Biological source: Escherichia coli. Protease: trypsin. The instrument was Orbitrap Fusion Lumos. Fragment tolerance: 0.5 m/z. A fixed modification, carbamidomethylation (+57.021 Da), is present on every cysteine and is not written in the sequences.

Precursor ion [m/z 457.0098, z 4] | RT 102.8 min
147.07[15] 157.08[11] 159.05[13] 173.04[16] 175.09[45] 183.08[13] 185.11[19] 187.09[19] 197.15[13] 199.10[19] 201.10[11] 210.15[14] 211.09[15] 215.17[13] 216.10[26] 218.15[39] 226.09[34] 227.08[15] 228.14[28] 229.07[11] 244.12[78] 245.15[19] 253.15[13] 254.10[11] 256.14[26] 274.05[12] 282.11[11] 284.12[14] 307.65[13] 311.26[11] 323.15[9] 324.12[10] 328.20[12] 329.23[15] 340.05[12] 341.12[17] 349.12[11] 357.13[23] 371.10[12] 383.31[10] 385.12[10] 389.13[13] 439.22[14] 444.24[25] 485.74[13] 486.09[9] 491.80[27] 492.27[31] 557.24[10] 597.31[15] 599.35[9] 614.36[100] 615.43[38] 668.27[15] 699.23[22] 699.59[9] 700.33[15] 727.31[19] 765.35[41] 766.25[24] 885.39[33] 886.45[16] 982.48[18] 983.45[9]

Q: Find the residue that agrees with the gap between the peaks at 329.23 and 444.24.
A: The gap is 115.01, which matches aspartate (D), residue mass 115.03.

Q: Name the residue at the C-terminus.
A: Arginine [R].

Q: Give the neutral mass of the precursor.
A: From (m/z − 1.00728) × 4 we get 1824.010 Da.

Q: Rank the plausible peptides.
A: SKLDLNALNELPKVDR (99%)

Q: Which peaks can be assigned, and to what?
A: 614.36 (y5), 175.09 (y1), 615.43 (y5 iso1), 216.10 (b2), 444.24 (b4), 727.31 (y6), 199.10 (b2-NH3), 597.31 (y5-NH3 or b11-H2O++), 329.23 (b3), 307.65 (y5++), 389.13 (y3), 157.08 (y1-H2O), 557.24 (b5), 486.09 (y8++)

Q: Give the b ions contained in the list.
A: b2, b3, b4 and b5.